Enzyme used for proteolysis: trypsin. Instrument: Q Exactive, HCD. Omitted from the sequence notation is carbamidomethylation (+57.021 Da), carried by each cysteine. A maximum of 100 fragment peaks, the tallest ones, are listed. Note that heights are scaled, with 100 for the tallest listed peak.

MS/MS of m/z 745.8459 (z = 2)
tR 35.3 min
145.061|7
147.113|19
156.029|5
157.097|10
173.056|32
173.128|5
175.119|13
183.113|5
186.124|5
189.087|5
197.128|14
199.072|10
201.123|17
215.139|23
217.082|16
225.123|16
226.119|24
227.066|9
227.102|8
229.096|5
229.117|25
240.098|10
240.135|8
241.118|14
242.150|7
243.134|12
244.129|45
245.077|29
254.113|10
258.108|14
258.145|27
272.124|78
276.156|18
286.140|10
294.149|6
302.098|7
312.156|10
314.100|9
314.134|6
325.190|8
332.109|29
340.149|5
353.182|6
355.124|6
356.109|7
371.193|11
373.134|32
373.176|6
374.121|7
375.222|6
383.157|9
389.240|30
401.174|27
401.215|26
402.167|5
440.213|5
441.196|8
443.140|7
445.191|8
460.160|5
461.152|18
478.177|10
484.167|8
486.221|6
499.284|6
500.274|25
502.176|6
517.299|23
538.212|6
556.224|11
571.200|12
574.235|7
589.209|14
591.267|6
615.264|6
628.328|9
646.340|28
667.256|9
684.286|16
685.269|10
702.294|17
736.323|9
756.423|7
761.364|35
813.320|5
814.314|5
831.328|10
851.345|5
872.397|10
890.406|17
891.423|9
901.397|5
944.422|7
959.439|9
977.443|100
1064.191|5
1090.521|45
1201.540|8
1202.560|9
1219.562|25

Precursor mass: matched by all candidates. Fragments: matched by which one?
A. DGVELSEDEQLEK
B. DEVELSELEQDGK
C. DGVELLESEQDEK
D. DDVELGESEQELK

Answer: A, DGVELSEDEQLEK. The counts of b and y ions that match are 12 for A, 2 for B, 8 for C and 4 for D.

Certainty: high
Identified fragments: 147.113: y1, 276.156: y2, 389.240: y3, 517.299: y4, 646.340: y5, 761.364: y6, 890.406: y7, 977.443: y8, 1090.521: y9, 1219.562: y10, 173.056: b2, 272.124: b3, 258.145: y2-H2O, 499.284: y4-H2O, 500.274: y4-NH3, 628.328: y5-H2O, 872.397: y7-H2O, 959.439: y8-H2O, 1201.540: y10-H2O, 254.113: b3-H2O, 383.157: b4-H2O, 145.061: a2, 244.129: a3, 157.097: GV internal, 173.128: LS-CO internal, 183.113: LS-H2O internal, 189.087: SE-CO internal, 199.072: SE-H2O internal, 201.123: LS internal, 215.139: EL-CO internal, 217.082: SE internal, 225.123: EL-H2O internal, 227.066: ED-H2O internal, 229.117: VE internal, 240.098: EQ-H2O internal, 242.150: QL internal, 243.134: EL internal, 245.077: ED internal, 258.108: EQ internal, 286.140: GVE internal, 314.100: SED-H2O internal, 332.109: SED internal, 353.182: EQL-H2O internal, 355.124: DEQ-H2O internal, 356.109: EDE-H2O internal, 371.193: EQL internal, 373.134: DEQ internal, 374.121: EDE internal, 445.191: LSED internal, 461.152: SEDE internal, 486.221: DEQL internal, 502.176: EDEQ internal